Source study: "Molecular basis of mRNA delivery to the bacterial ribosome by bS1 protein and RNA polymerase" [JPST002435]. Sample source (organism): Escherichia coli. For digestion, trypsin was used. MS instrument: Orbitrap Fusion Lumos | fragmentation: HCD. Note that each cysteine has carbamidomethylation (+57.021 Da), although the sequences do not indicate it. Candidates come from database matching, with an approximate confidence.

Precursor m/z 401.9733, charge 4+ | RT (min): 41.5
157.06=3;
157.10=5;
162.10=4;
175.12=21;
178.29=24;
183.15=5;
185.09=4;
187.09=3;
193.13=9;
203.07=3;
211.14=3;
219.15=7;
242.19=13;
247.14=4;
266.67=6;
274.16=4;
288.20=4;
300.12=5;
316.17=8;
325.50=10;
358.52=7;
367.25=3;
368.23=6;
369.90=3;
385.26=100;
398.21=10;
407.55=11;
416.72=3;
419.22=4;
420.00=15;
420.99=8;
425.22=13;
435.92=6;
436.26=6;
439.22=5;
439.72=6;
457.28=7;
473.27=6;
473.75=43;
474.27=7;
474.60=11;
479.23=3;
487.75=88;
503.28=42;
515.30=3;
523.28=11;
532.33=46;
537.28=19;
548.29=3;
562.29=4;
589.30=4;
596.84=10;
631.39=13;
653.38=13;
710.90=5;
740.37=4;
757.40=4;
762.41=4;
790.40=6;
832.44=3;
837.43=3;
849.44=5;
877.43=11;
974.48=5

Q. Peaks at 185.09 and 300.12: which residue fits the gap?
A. Observed difference: 115.03. Matching residue: aspartate (D). Residue mass: 115.03.

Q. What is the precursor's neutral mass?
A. 1603.864 Da, which is the difference m/z − 1.00728 multiplied by 4.

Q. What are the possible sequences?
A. PSDLNRPGHVFPLR, high

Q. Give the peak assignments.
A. y3 = 385.26 | b9^2 = 487.75 | y4 = 532.33 | y13^3 = 503.28 | y1 = 175.12 | b10^2 = 537.28 | y11^2 = 653.38 | y5 = 631.39 | b11^3 = 407.55 | y12^3 iso1 = 474.60 | b9^3 = 325.50 | y10^2 = 596.84 | y3^2 = 193.13 | int VF-CO = 219.15 | y12^3 = 474.27 | b10^3 = 358.52 | int VFPL = 457.28 | y3-NH3 = 368.23 | y11^3 iso1 = 436.26 | y11^3 = 435.92 | y4^2 = 266.67 | b3 = 300.12 | a2 = 157.10 | b9 = 974.48 | int PL-CO = 183.15 | y12^2 = 710.90 | y2 = 288.20 | b2 = 185.09 | b8^2 = 419.22 | int VF = 247.14 | b9-NH3^2 = 479.23 | int PL = 211.14 | y3-H2O = 367.25 | b8 = 837.43 | y4-NH3 = 515.30 | int SD = 203.07

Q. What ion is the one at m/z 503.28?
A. m/z 503.28 is labelled y13^3, which refers to the last 13 residues (SDLNRPGHVFPLR), charge 3+.

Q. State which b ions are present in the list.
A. b2, b3, b8, b9, b10 and b11.

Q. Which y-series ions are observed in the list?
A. y1, y2, y3, y4, y5, y10, y11, y12 and y13.